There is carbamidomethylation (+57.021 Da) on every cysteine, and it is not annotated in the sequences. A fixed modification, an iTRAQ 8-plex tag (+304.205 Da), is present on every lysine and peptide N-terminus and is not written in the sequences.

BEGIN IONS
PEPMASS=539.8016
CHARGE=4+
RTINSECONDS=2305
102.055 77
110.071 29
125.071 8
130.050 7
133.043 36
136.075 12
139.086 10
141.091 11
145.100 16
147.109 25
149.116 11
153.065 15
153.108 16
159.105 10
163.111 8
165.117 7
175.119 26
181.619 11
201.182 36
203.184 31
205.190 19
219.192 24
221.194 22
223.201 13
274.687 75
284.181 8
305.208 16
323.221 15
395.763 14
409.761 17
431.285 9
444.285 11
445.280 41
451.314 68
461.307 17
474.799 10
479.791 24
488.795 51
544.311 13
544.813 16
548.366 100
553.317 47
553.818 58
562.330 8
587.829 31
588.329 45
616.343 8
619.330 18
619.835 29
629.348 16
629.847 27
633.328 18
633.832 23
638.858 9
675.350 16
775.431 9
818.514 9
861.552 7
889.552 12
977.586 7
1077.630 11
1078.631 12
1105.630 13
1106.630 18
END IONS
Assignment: RPFLASECTELPK, 0.99
Theoretical neutral mass: 2155.1921 Da; Bond coverage: 8 of 12; Precursor neutral mass: 2155.177 Da; Order not fixed by the main ion series: P2-L4, T9-L11
Interpreted peaks: 102.055 imm(E), 133.043 imm(C(cam)), 274.687 y2^2, 305.208 whole tag, 409.761 b4^2, 445.280 b5^2, 451.314 y1, 461.307 b1, 479.791 b6-H2O^2, 488.795 b6^2, 544.311 b7-H2O^2, 544.813 b7-H2O^2 isotope, 548.366 y2, 553.317 b7^2, 553.818 b7^2 isotope, 633.328 b8^2, 633.832 b8^2 isotope, 675.350 b9-NH3^2, 818.514 b4, 861.552 a5, 889.552 b5, 1077.630 a7, 1078.631 a7 isotope, 1105.630 b7

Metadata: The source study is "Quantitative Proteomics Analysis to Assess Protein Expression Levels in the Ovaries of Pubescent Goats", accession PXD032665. The sample under study is from Capra hircus. The sample: strain: Anhui white goat; material: ovary; itraq mix: prepubertal and pubertal ovaries. Peptides were generated by digestion with trypsin. Instrument for these spectra: Q Exactive HF.